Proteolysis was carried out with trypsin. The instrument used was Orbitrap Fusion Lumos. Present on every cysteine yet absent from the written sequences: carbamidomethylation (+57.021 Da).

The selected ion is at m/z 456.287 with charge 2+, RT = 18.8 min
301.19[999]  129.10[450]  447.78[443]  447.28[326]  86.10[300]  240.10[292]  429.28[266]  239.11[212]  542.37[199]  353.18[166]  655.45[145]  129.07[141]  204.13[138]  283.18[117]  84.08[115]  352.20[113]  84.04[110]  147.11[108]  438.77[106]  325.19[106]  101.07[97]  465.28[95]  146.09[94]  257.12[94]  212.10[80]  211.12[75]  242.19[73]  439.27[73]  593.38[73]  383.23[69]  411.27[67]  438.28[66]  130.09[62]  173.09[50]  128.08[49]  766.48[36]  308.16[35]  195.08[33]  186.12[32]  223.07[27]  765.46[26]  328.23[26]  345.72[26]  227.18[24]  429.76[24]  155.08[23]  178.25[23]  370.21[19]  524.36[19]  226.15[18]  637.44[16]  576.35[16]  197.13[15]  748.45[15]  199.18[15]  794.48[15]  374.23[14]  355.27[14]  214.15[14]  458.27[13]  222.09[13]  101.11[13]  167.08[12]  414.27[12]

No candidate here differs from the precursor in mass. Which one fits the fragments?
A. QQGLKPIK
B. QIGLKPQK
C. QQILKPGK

(C)
How many b and y ions match? 6 for A, 3 for B and 11 for C.

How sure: 0.99
Fragment matches: [(147.11, "y1+"), (204.13, "y2+"), (301.19, "y3+"), (429.28, "y4+"), (542.37, "y5+"), (655.45, "y6+"), (328.23, "y6++"), (257.12, "b2+"), (370.21, "b3+"), (765.46, "b7+"), (383.23, "b7++"), (129.10, "y1-H2O+"), (130.09, "y1-NH3+"), (186.12, "y2-H2O+"), (283.18, "y3-H2O+"), (411.27, "y4-H2O+"), (766.48, "y7-NH3+"), (239.11, "b2-H2O+"), (240.10, "b2-NH3+"), (352.20, "b3-H2O+"), (353.18, "b3-NH3+"), (465.28, "b4-H2O+"), (593.38, "b5-H2O+"), (345.72, "b6-H2O++"), (374.23, "b7-H2O++"), (101.07, "a1+"), (447.28, "p-H2O++"), (155.08, "int. PG"), (199.18, "int. IL-CO"), (226.15, "int. KP"), (227.18, "int. IL"), (242.19, "int. LK"), (355.27, "int. ILK"), (84.04, "immonium Q-NH3"), (84.08, "immonium K-NH3"), (86.10, "immonium L/I"), (101.11, "immonium K")]